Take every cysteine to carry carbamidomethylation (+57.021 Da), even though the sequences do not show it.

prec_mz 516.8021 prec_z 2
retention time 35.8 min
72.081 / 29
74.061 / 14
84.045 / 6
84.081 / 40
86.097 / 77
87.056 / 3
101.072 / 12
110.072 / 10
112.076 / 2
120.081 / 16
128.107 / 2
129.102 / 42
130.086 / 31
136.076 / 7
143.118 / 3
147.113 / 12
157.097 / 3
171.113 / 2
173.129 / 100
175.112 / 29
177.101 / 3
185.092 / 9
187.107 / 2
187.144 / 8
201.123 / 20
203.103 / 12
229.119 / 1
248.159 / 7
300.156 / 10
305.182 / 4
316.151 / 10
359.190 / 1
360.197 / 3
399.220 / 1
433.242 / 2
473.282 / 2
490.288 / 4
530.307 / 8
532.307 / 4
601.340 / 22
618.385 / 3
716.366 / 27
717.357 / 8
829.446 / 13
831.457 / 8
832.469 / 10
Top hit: SLDVKIETK - high, 99%
Chemical formula: C45H81N11O16
Monoisotopic mass: 1031.5863 Da
Error: +3.3 ppm
Cleavages seen: 7 of 8
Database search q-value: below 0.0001
Precursor neutral mass: 1031.590 Da
Stretches of unproven order: I6-E7
Ions assigned:
- 147.113: y1
- 248.159: y2
- 490.288: y4
- 618.385: y5
- 832.469: y7
- 473.282: y8^2+
- 201.123: b2
- 316.151: b3
- 129.102: y1-H2O
- 130.086: y1-NH3
- 359.190: y3-H2O
- 173.129: a2
- 229.119: internal LD
- 72.081: imm V
- 74.061: imm T
- 84.045: imm E-H2O
- 84.081: imm K-NH3
- 86.097: imm L/I

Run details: Material from Arabidopsis thaliana was analysed. Conditions of this sample: strain: Col-0; material: roots; treatment: naphthyl acetic acid; dose: 5 µM; time: 3 days after treatment (17 days growth); medium: 0.3x Murashige and Skoog, 1% sucrose, liquid; extract: anti-GFP co-immunoprecipitation of crosslinked microsomes. Proteins were cut into peptides with trypsin. Measured on Q Exactive.